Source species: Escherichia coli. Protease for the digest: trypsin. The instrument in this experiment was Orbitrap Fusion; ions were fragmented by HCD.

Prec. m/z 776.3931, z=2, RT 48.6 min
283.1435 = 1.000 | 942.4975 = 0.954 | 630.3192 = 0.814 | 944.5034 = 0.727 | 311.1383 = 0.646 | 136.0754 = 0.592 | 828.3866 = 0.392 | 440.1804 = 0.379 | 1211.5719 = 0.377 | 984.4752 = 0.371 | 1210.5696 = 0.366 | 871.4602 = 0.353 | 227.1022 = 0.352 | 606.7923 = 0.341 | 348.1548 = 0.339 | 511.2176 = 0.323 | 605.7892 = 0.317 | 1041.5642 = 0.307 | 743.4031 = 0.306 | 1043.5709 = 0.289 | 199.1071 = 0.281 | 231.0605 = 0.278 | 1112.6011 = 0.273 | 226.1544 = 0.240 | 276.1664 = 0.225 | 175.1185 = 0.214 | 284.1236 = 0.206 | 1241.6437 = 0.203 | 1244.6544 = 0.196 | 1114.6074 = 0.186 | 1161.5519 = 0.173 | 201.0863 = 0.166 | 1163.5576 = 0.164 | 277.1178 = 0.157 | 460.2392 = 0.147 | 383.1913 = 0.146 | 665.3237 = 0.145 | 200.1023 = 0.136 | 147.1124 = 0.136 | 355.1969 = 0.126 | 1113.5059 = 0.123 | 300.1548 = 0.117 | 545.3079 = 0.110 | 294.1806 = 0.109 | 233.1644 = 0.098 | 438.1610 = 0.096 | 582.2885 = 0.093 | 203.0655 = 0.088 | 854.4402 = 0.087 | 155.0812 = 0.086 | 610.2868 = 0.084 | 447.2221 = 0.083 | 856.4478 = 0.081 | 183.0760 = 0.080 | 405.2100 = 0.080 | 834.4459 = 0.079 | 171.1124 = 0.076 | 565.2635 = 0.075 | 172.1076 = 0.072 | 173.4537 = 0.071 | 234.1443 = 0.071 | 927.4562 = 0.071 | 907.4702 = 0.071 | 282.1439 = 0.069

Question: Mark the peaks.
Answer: 175.1185 = y1 +R, 276.1664 = y2 +T, 405.2100 = y3 +E, 630.3192 = y5 +PQ, 743.4031 = y6 +L, 871.4602 = y7 +Q, 942.4975 = y8 +A, 1041.5642 = y9 +V, 1112.6011 = y10 +A, 1241.6437 = y11 +E, 311.1383 = b2 +YF, 440.1804 = b3 +E, 511.2176 = b4 +A, 610.2868 = b5 +V, 854.4402 = y7-NH3, 283.1435 = a2, 582.2885 = a5, 171.1124 = internal AV, 172.1076 = internal AQ-CO, 183.0760 = internal EA-H2O, 200.1023 = internal AQ, 201.0863 = internal EA, 277.1178 = internal FE, 282.1439 = internal EAV-H2O, 300.1548 = internal EAV, 348.1548 = internal FEA, 447.2221 = internal FEAV, 136.0754 = imm Y

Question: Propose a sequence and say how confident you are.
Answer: YFEAVAQLPQETR (confidence 99%)

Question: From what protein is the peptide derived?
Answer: Threonine synthase (thrC, P00934), residues 226 to 238.

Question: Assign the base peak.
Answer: It is a2 at m/z 283.1435: the first 2 residues (YF), charge 1+, minus CO.

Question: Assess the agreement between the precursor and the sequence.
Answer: Computed m/z 776.3937, giving -0.8 ppm error.